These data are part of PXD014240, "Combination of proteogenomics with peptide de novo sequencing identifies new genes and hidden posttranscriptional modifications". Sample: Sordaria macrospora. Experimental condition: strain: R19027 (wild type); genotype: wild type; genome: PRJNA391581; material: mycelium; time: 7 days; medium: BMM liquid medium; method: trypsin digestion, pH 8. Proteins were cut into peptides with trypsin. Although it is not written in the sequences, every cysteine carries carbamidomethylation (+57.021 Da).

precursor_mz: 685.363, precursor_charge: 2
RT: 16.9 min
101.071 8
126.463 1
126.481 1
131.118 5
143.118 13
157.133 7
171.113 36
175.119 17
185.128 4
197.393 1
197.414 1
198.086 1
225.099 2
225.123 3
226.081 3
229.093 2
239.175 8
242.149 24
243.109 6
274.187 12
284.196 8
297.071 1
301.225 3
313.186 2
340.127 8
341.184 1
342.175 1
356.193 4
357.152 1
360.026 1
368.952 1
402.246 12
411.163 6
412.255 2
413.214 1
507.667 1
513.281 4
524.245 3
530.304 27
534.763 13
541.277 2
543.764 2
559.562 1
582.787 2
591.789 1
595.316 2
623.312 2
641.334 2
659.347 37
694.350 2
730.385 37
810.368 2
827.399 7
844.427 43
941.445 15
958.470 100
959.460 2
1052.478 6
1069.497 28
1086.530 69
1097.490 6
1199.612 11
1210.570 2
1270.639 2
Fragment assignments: 175.119 y1, 274.187 y2, 402.246 y3, 530.304 y4, 659.347 y5, 730.385 y6, 844.427 y7, 958.470 y8, 1086.530 y9, 543.764 y9 2+, 1199.612 y10, 1270.639 y11, 171.113 b2, 284.196 b3, 412.255 b4, 513.281 y4-NH3, 641.334 y5-H2O, 827.399 y7-NH3, 941.445 y8-NH3, 1069.497 y9-NH3, 534.763 y9-H2O 2+, 623.312 b6-NH3, 694.350 b7-NH3, 143.118 a2, 157.133 AI-CO internal, 185.128 AI internal, 229.093 NN internal, 242.149 IQ internal, 243.109 QN internal, 313.186 AIQ internal, 356.193 IQN internal, 357.152 QNN internal, 101.071 imm Q
Putative IDs:
  VAIQNNAEQQVR, probability 99%
Formula: C56H96N20O20 | Matched intensity: 87% | Bonds covered: 11 of 11 | Protein match: 5-oxoprolinase (SMACR_03136, A0A8S8ZXX1) | Measured neutral mass: 1368.711 Da | Specificity: one end was not made by the enzyme | Residues whose order the peaks leave open: none